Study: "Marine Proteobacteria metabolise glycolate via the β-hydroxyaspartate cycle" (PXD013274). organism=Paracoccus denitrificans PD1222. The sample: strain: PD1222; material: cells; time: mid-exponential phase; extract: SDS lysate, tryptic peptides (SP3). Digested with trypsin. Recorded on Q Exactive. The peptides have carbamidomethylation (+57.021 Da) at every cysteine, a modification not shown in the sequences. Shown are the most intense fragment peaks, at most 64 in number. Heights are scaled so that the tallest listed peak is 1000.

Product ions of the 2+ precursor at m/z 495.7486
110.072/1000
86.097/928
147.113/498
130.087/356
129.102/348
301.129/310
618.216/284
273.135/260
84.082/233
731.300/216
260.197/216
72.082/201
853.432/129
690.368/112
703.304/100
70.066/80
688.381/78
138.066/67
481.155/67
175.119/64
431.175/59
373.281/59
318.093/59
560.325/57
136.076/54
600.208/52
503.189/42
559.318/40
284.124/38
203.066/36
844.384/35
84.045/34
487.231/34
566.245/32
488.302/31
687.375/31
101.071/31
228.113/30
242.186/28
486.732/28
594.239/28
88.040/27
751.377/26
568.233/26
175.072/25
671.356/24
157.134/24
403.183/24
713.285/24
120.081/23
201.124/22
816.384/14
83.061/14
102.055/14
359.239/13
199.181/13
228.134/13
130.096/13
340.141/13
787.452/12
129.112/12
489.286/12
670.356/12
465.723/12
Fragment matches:
* 147.11 = y1
* 260.20 = y2
* 373.28 = y3
* 690.37 = y6
* 853.43 = y7
* 301.13 = b2
* 503.19 = b4
* 618.22 = b5
* 731.30 = b6
* 844.38 = b7
* 129.10 = y1-H2O
* 130.09 = y1-NH3
* 242.19 = y2-H2O
* 600.21 = b5-H2O
* 713.29 = b6-H2O
* 273.14 = a2
* 703.30 = a6
* 816.38 = a7
* 487.23 = precursor-NH3++
* 175.07 = int SD-CO
* 203.07 = int SD
* 318.09 = int SDD
* 431.18 = int SDDI
* 481.16 = int YSDD
* 84.08 = imm. K-NH3
* 86.10 = imm. L/I
* 88.04 = imm. D
* 110.07 = imm. H
* 136.08 = imm. Y
Possible peptides:
1) HYSDDILK (0.99)
Formula: C44H67N11O15; Matched intensity: 82%; Bonds covered: 6 of 7; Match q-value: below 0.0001; Species: Paracoccus denitrificans; Observed mass: 989.483 Da; Order taken from the database: S3-D4